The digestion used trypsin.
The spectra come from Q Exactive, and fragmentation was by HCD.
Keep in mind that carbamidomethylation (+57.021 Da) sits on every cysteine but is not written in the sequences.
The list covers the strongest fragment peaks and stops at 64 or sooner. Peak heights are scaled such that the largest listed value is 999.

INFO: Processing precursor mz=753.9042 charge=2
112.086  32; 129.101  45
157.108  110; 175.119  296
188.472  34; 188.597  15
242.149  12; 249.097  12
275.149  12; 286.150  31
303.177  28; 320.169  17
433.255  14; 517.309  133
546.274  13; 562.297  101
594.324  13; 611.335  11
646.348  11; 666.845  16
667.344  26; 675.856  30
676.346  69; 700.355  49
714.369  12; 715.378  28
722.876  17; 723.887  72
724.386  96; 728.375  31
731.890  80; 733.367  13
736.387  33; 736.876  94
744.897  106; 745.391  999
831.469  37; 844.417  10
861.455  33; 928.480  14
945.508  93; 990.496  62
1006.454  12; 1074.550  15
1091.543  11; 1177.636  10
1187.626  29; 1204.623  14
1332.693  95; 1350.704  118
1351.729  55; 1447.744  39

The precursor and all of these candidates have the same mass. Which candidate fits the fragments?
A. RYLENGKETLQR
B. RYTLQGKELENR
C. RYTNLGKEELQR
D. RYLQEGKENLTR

The answer is A.

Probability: 99%
Annotation: 745.39 is precursor-NH3^2 | 175.12 is y1 | 517.31 is y4 | 1350.70 is y11 | 157.11 is y1-H2O | 744.90 is precursor-H2O^2 | 562.30 is b4 | 1332.69 is b11 | 945.51 is y8 | 676.35 is b5 | 990.50 is b8 | 831.47 is y7 | 861.46 is b7 | 112.09 is immonium R-NH3 | 286.15 is y2-NH3 | 675.86 is y11^2 | 1187.63 is y10 | 303.18 is y2 | 667.34 is y11-NH3^2 | 320.17 is b2 | 666.85 is b11^2 | 1074.55 is y9 | 928.48 is y8-NH3 | 433.26 is b3 | 1204.62 is b10 | 733.37 is b6 | 546.27 is b9^2 | 594.32 is y10^2 | 242.15 is internal-LQ | 646.35 is y5 | 1091.54 is b9 | 844.42 is b7-NH3